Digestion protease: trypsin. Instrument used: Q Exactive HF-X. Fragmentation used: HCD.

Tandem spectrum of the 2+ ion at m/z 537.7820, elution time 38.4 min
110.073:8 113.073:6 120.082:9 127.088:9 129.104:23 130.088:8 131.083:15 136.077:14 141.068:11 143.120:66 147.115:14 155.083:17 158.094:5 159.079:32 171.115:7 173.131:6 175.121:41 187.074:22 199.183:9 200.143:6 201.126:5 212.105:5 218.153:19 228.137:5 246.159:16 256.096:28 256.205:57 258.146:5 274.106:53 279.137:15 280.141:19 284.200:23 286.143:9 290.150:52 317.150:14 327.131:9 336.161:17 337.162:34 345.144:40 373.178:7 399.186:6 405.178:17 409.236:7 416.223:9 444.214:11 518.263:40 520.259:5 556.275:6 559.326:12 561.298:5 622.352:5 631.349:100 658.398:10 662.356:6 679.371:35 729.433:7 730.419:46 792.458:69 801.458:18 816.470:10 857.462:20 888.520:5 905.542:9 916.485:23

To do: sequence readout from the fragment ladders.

For the precursor at m/z 537.7820 in charge state 2+, the neutral mass is 1073.549 Da.

In the y series, reading runs from the C-terminus and begins at water plus a proton (19.018):
y1 175.121: +156.103 = R
y2 290.150: +115.029 = D
y3 405.178: +115.028 = D
y4 518.263: +113.085 = L/I
y5 631.349: +113.086 = L/I
y6 730.419: +99.070 = V
y7 801.458: +71.039 = A
y8 916.485: +115.027 = D
Step from the final y ion to the whole peptide (MH+): 158.07 = tentatively A + S, or G + T, order unknown

Starting from a proton (1.007), the b series reads from the N-terminus:
b2 159.079: +158.072 = tentatively A + S, or G + T, order unknown
b3 274.106: +115.027 = D
b4 345.144: +71.038 = A
b5 444.214: +99.070 = V

That gives <gap 158.072>DAVLLDDR; these steps do not settle the rest. Each L may be isoleucine.

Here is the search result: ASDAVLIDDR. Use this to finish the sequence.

AS weighs 158.069, for the gap of 158.072.
The peptide's calculated mass is 1073.535 Da.

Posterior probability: 0.99
Labelled peaks:
175.121: y1
290.150: y2
405.178: y3
518.263: y4
631.349: y5
730.419: y6
801.458: y7
916.485: y8
159.079: b2
274.106: b3
345.144: b4
444.214: b5
158.094: y1-NH3
141.068: b2-H2O
256.096: b3-H2O
327.131: b4-H2O
131.083: a2
317.150: a4
143.120: int(AV-CO)
171.115: int(AV)
187.074: int(DA)
284.200: int(AVL)
286.143: int(DAV)
373.178: int(SDAV)